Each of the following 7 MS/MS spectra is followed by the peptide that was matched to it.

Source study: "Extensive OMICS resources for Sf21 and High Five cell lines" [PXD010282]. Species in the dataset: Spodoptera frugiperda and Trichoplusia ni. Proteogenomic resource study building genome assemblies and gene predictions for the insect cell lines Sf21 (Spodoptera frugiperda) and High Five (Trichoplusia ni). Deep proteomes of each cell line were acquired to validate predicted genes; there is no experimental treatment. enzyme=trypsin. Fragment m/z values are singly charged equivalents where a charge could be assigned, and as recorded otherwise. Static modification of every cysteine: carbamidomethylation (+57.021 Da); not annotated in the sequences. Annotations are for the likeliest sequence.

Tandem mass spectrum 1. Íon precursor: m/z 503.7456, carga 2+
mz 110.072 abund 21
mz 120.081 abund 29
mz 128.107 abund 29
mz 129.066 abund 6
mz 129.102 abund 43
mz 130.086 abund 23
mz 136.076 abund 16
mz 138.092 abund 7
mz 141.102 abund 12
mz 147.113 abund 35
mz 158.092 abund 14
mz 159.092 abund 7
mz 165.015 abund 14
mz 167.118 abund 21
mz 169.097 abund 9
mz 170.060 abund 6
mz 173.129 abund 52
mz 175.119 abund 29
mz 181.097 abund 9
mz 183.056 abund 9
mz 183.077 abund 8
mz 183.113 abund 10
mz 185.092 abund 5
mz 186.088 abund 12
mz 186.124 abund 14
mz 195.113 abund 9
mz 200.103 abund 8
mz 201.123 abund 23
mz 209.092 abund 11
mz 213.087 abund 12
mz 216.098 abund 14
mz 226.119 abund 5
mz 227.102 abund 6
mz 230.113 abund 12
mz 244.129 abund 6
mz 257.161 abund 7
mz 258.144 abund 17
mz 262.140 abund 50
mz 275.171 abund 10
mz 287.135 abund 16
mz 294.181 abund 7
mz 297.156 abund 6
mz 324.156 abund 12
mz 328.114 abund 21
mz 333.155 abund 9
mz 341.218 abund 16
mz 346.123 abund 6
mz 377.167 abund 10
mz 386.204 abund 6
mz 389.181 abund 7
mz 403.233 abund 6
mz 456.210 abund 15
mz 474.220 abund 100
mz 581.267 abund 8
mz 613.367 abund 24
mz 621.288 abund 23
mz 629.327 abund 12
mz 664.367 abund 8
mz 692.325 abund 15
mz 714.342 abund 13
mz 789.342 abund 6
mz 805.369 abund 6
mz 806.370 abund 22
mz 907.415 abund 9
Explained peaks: [(147.113, "y(1) +K"), (262.140, "y(2) +D"), (377.167, "y(3) +D"), (474.220, "y(4) +P"), (621.288, "y(5) +F"), (692.325, "y(6) +A"), (806.370, "y(7) +N"), (907.415, "y(8) +T"), (201.123, "b(2) +VT"), (386.204, "b(4) +NA"), (129.102, "y(1)-H2O"), (130.086, "y(1)-NH3"), (244.129, "y(2)-H2O"), (456.210, "y(4)-H2O"), (789.342, "y(7)-NH3"), (183.113, "b(2)-H2O"), (297.156, "b(3)-H2O"), (173.129, "a(2)"), (158.092, "internal-NA-CO"), (185.092, "internal-PD-CO"), (186.088, "internal-NA"), (213.087, "internal-PD"), (216.098, "internal-TN"), (287.135, "internal-TNA"), (328.114, "internal-PDD"), (333.155, "internal-NAF"), (120.081, "imm(F)")]
Possible peptides:
#1 VTNAFPDDK - confident
Order not fixed by the main ion series: none

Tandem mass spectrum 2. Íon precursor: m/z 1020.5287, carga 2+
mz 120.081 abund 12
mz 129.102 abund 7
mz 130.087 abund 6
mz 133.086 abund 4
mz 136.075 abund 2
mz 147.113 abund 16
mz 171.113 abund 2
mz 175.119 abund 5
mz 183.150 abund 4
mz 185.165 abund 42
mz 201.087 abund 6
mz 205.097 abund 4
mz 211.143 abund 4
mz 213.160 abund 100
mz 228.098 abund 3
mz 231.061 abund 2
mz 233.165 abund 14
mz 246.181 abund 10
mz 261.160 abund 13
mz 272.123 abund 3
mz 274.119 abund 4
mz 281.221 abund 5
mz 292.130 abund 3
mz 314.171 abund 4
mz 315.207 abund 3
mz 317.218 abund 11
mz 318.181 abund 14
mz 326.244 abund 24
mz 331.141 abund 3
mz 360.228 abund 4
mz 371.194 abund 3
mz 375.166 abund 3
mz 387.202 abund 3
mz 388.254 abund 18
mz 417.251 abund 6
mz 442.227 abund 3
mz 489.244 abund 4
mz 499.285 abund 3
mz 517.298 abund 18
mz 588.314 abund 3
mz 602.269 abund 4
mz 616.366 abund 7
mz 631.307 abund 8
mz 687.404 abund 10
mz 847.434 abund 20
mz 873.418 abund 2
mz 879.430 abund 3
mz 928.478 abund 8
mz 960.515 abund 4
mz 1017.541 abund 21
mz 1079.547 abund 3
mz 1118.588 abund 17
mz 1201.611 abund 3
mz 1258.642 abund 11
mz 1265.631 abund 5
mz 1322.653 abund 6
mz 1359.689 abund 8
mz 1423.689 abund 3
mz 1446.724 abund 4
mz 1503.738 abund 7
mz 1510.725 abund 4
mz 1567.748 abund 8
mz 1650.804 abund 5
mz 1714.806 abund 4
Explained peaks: [(147.113, "y(1) +K"), (246.181, "y(2) +V"), (317.218, "y(3) +A"), (388.254, "y(4) +A"), (517.298, "y(5) +E"), (616.366, "y(6) +V"), (687.404, "y(7) +A"), (847.434, "y(8) +C"), (960.515, "y(9) +L"), (1017.541, "y(10) +G"), (1118.588, "y(11) +T"), (1265.631, "y(12) +M[Oxidation]"), (1322.653, "y(13) +G"), (1423.689, "y(14) +T"), (1510.725, "y(15) +S"), (1567.748, "y(16) +G"), (1714.806, "y(17) +F"), (213.160, "b(2) +IV"), (326.244, "b(3) +I"), (129.102, "y(1)-H2O"), (130.087, "y(1)-NH3"), (499.285, "y(5)-H2O"), (1258.642, "y(13)-CH4SO"), (1359.689, "y(14)-CH4SO"), (1446.724, "y(15)-CH4SO"), (1503.738, "y(16)-CH4SO"), (185.165, "a(2)"), (171.113, "internal-GL"), (201.087, "internal-EA"), (205.097, "internal-FG"), (233.165, "internal-IF-CO"), (261.160, "internal-IF"), (272.123, "internal-EAA"), (274.119, "internal-FGS-H2O"), (292.130, "internal-FGS"), (318.181, "internal-IFG"), (331.141, "internal-GLC"), (360.228, "internal-VIF"), (371.194, "internal-AVEA"), (417.251, "internal-VIFG"), (120.081, "imm(F)")]
Possible peptides:
#1 IVIFGSTGM[Oxidation]TGLCAVEAAVK - confident
Order not fixed by the main ion series: I1-V2

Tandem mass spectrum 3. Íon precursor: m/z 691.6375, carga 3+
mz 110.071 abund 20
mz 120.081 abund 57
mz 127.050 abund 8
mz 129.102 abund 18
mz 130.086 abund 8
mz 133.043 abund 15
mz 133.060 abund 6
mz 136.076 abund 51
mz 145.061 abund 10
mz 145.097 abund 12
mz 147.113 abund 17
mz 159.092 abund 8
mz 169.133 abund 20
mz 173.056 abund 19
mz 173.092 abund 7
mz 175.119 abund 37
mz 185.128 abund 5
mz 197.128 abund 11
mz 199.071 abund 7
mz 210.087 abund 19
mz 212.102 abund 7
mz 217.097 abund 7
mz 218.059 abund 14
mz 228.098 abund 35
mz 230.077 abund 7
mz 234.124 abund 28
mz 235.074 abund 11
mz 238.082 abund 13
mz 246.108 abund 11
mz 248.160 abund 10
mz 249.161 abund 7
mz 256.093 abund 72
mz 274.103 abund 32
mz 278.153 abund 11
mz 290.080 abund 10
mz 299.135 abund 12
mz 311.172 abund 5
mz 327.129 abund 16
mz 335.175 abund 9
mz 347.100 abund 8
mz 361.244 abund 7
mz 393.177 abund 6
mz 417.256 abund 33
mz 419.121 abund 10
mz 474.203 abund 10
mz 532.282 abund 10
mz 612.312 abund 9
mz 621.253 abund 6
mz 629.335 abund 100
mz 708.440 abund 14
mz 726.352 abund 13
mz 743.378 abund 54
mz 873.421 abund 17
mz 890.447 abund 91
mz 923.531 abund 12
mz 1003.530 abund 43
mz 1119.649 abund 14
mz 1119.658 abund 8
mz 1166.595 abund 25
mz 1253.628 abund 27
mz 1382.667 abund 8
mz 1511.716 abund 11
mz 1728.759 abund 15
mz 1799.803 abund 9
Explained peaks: [(175.119, "y(1) +R"), (417.256, "y(3) +NK"), (532.282, "y(4) +D"), (629.335, "y(5) +P"), (743.378, "y(6) +N"), (890.447, "y(7) +F"), (1003.530, "y(8) +I"), (1166.595, "y(9) +Y"), (1253.628, "y(10) +S"), (1382.667, "y(11) +E"), (1511.716, "y(12) +E"), (1728.759, "y(14) +GC"), (1799.803, "y(15) +A"), (173.056, "b(2) +DG"), (274.103, "b(3) +T"), (612.312, "y(5)-NH3"), (726.352, "y(6)-NH3"), (873.421, "y(7)-NH3"), (256.093, "b(3)-H2O"), (327.129, "b(4)-H2O"), (145.061, "a(2)"), (246.108, "a(3)"), (145.097, "internal-TA-CO"), (173.092, "internal-TA"), (212.102, "internal-NP"), (218.059, "internal-GC"), (230.077, "internal-DN"), (290.080, "internal-CE"), (347.100, "internal-GCE"), (419.121, "internal-CEE"), (120.081, "imm(F)"), (133.043, "imm(C(cam))"), (136.076, "imm(Y)")]
Possible peptides:
#1 DGTAGCEESYIFNPDNKR - confident
Order not fixed by the main ion series: D1-G2, G5-C6, N16-K17

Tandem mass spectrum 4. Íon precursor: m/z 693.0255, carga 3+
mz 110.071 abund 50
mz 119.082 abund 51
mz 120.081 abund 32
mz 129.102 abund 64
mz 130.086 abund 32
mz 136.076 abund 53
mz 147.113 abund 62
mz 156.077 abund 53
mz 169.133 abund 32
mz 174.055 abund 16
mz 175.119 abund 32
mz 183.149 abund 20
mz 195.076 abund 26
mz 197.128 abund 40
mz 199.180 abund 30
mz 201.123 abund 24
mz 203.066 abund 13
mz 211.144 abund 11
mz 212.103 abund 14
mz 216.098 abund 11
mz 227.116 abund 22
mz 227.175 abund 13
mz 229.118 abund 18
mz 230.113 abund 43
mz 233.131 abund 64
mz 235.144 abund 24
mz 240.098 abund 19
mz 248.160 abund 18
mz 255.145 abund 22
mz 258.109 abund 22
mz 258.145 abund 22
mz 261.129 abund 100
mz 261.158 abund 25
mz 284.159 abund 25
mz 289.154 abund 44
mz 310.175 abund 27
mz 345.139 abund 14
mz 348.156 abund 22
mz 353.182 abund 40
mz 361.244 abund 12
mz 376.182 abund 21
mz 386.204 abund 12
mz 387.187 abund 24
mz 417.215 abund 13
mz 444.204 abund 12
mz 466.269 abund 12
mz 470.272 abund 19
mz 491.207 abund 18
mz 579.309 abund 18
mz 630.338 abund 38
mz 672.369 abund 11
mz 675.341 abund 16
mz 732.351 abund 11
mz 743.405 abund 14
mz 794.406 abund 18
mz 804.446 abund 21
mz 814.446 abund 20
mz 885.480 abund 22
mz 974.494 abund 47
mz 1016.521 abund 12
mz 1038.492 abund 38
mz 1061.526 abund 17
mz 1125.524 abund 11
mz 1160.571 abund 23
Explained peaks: [(147.113, "y(1) +K"), (248.160, "y(2) +T"), (361.244, "y(3) +I"), (804.446, "y(7)"), (229.118, "b(2) +VE"), (387.187, "b(7)^2"), (129.102, "y(1)-H2O"), (130.086, "y(1)-NH3"), (1016.521, "y(9)-NH3"), (201.123, "a(2)")]
Possible peptides:
#1 VETDKAEASITQSEQVITK - fairly confident
Order not fixed by the main ion series: V1-E2, T3-E7, A8-Q12, S13-V16

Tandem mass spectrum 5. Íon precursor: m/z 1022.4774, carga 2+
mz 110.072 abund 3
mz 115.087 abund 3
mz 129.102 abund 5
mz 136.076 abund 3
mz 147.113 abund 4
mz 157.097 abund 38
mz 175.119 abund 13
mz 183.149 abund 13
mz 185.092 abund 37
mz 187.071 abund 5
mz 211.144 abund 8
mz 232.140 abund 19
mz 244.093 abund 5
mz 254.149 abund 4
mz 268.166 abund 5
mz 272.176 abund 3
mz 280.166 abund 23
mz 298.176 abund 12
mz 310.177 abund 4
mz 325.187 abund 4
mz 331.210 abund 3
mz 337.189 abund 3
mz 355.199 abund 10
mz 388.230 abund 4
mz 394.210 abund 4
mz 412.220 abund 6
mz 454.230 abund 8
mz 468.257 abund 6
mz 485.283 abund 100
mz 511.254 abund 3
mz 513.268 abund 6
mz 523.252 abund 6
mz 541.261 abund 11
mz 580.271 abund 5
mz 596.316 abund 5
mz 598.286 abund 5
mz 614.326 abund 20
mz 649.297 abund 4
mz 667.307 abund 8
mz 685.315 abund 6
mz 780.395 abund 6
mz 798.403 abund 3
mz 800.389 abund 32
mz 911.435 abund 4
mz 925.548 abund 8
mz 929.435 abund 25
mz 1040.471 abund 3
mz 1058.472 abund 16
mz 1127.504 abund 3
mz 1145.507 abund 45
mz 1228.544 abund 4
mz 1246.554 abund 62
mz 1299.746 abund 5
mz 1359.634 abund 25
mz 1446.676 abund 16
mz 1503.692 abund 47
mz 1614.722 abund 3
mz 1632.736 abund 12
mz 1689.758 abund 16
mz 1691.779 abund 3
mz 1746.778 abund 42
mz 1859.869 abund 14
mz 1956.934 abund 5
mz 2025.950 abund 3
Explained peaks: [(175.119, "y(1) +R"), (232.140, "y(2) +G"), (331.210, "y(3) +V"), (388.230, "y(4) +G"), (485.283, "y(5) +P"), (614.326, "y(6) +E"), (800.389, "y(8) +GE"), (929.435, "y(9) +E"), (1058.472, "y(10) +E"), (1145.507, "y(11) +S"), (1246.554, "y(12) +T"), (1359.634, "y(13) +L"), (1446.676, "y(14) +S"), (1503.692, "y(15) +G"), (1632.736, "y(16) +E"), (1689.758, "y(17) +G"), (1746.778, "y(18) +G"), (1859.869, "y(19) +L"), (185.092, "b(2) +SP"), (298.176, "b(3) +L"), (355.199, "b(4) +G"), (412.220, "b(5) +G"), (541.261, "b(6) +E"), (598.286, "b(7) +G"), (685.315, "b(8) +S"), (798.403, "b(9) +L"), (468.257, "y(5)-NH3"), (596.316, "y(6)-H2O"), (1040.471, "y(10)-H2O"), (1127.504, "y(11)-H2O"), (1228.544, "y(12)-H2O"), (1614.722, "y(16)-H2O"), (280.166, "b(3)-H2O"), (337.189, "b(4)-H2O"), (394.210, "b(5)-H2O"), (523.252, "b(6)-H2O"), (580.271, "b(7)-H2O"), (667.307, "b(8)-H2O"), (780.395, "b(9)-H2O"), (157.097, "a(2)"), (513.268, "a(6)"), (183.149, "internal-PL-CO"), (187.071, "internal-GE"), (211.144, "internal-PL"), (244.093, "internal-GGE"), (254.149, "internal-PGV"), (268.166, "internal-PLG"), (325.187, "internal-PLGG"), (454.230, "internal-PLGGE"), (511.254, "internal-PLGGEG")]
Possible peptides:
#1 SPLGGEGSLTSEEGEEPGVGR - confident
Order not fixed by the main ion series: S1-P2, G14-E15

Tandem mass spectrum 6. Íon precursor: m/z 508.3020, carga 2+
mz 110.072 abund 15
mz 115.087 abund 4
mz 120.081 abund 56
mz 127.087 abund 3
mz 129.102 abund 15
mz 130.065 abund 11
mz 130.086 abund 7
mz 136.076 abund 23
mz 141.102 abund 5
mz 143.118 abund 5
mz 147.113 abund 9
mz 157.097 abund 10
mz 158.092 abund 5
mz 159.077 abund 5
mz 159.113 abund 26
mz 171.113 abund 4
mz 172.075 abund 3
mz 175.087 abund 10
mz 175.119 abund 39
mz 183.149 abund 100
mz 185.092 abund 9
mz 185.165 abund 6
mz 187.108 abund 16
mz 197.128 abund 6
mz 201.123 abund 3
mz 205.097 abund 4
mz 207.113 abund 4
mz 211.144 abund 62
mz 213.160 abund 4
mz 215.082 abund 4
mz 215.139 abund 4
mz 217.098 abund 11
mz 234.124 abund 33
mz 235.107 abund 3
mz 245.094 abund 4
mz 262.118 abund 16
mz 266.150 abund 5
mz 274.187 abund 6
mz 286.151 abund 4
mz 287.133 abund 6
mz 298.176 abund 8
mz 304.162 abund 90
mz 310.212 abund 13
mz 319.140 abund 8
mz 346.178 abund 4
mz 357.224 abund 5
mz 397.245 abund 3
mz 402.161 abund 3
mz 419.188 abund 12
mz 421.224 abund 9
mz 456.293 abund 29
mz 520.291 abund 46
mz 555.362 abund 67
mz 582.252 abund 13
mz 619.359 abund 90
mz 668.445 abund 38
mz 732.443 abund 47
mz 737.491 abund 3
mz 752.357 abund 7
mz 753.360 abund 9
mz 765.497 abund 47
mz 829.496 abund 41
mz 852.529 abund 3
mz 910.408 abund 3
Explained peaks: [(175.119, "y(1) +R"), (274.187, "y(2) +V"), (421.224, "y(3) +M[Oxidation]"), (520.291, "y(4) +V"), (619.359, "y(5) +V"), (732.443, "y(6) +L"), (829.496, "y(7) +P"), (187.108, "b(2) +VS"), (397.245, "b(4) +PL"), (158.092, "y(1)-NH3"), (357.224, "y(3)-CH4SO"), (456.293, "y(4)-CH4SO"), (555.362, "y(5)-CH4SO"), (668.445, "y(6)-CH4SO"), (765.497, "y(7)-CH4SO"), (852.529, "y(8)-CH4SO"), (266.150, "b(3)-H2O"), (159.113, "a(2)"), (298.176, "internal-SPL"), (310.212, "internal-PLV"), (346.178, "internal-VVM[Oxidation]")]
Possible peptides:
#1 VSPLVVM[Oxidation]VR - confident
Order not fixed by the main ion series: V1-S2

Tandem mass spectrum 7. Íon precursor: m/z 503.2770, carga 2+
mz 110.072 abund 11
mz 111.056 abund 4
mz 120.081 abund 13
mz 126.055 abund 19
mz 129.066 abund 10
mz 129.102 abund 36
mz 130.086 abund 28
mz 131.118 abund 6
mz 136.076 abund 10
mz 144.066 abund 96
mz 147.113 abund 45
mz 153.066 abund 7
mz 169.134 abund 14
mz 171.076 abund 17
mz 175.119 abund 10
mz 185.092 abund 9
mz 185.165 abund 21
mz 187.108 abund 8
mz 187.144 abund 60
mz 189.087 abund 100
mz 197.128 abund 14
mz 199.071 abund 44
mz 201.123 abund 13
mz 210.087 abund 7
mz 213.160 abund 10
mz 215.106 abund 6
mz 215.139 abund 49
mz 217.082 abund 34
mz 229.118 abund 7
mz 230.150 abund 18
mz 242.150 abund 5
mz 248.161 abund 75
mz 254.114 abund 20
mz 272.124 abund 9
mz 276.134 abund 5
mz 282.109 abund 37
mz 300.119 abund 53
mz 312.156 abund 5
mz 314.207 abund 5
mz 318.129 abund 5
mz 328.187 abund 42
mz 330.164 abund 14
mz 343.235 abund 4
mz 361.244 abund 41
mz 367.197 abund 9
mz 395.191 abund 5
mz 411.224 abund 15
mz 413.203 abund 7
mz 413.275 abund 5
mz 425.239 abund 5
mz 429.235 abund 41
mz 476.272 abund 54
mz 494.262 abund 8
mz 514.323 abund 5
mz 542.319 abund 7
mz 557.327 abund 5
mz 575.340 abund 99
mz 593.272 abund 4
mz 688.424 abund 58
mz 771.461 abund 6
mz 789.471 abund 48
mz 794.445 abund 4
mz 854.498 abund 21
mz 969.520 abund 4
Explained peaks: [(147.113, "y(1) +K"), (248.161, "y(2) +T"), (361.244, "y(3) +I"), (476.272, "y(4) +D"), (575.340, "y(5) +V"), (688.424, "y(6) +L"), (789.471, "y(7) +T"), (217.082, "b(2) +DT"), (318.129, "b(3) +T"), (129.102, "y(1)-H2O"), (130.086, "y(1)-NH3"), (230.150, "y(2)-H2O"), (343.235, "y(3)-H2O"), (557.327, "y(5)-H2O"), (771.461, "y(7)-H2O"), (199.071, "b(2)-H2O"), (300.119, "b(3)-H2O"), (413.203, "b(4)-H2O"), (189.087, "a(2)"), (185.165, "internal-LV-CO"), (187.144, "internal-TL-CO"), (197.128, "internal-TL-H2O"), (201.123, "internal-DI-CO"), (213.160, "internal-LV"), (215.139, "internal-TL"), (229.118, "internal-DI"), (312.156, "internal-DIT-H2O"), (314.207, "internal-TLV"), (328.187, "internal-LVD"), (330.164, "internal-DIT"), (429.235, "internal-TLVD")]
Possible peptides:
#1 DTTLVDITK - confident
Order not fixed by the main ion series: D1-T2